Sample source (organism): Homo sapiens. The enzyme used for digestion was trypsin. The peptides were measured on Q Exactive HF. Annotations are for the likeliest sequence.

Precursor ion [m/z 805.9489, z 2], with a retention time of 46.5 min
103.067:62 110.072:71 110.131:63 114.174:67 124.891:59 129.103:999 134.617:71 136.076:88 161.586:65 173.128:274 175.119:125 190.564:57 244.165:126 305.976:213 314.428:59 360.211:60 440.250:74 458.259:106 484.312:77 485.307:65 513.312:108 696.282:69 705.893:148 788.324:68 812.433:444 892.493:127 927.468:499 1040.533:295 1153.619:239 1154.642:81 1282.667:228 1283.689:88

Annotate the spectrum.
y1 at 175.119; y4 at 513.312; y8 at 812.433; y9 at 927.468; y10 at 1040.533; y11 at 1153.619; y12 at 1282.667; y13++ at 705.893; b4 at 458.259; b4-H2O at 440.250; a2 at 173.128; int. KELL at 484.312

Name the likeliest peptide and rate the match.
TVKELLDGGANPLQR - 0.99

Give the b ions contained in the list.
b4.

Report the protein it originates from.
Mitochondrial disaggregase (CLPB, Q9H078), residues 281 to 295.

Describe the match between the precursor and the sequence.
The calculated value is m/z 805.9467, and the resulting error is +2.8 ppm.

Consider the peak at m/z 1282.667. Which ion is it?
m/z 1282.667 is identified as y12, representing the last 12 residues (ELLDGGANPLQR), charge 1+.